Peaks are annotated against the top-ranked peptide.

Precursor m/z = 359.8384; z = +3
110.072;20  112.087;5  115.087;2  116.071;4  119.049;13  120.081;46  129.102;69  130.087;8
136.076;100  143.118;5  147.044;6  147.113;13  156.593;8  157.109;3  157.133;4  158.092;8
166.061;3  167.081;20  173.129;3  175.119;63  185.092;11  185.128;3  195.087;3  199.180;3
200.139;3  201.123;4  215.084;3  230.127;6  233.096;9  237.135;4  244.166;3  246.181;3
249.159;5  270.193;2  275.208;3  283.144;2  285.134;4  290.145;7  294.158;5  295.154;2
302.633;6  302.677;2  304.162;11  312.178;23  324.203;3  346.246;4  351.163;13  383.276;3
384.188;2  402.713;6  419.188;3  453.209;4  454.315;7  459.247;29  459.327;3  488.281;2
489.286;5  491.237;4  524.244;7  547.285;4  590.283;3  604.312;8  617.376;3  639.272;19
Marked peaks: y1 +R 175.119, y2 +D 290.145, y3 +Y 453.209, y4 +A 524.244, y5 +D 639.272, y6²⁺ +K 384.188, y1-H2O 157.109, y1-NH3 158.092, a2 283.144, imm. R-NH3 112.087, imm. F 120.081, imm. Y 136.076
Best match: YFKDAYDR - 0.99
Modified residues: none | Calculated mass: 1076.4927 Da | Precursor mass error: +0.6 ppm | Intensity explained: 40% | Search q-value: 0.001 | Protein: ATP citrate synthase (LOC100829187, I1HET7) | Location: 458-465 | Organism: Brachypodium distachyon | Precursor neutral mass: 1076.493 Da | Order not fixed by the main ion series: Y1-F2

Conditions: Derived from Brachypodium distachyon. The study looks for proteins that interact with the Brachypodium distachyon Regulator of Stress and Flowering protein (BdRFS) in healthy leaf tissue. An N-terminally His-SUMO-tagged BdRFS, truncated by its first 45 residues to make it soluble, was used as bait for co-immunoprecipitation, and the eluted proteins were identified by LC-MS/MS. Recorded for this sample: material: leaf; health: healthy; extract: co-immunoprecipitation eluate, in-gel trypsin digest. Cleavage enzyme: trypsin. Which instrument and fragmentation? Q Exactive HF and HCD.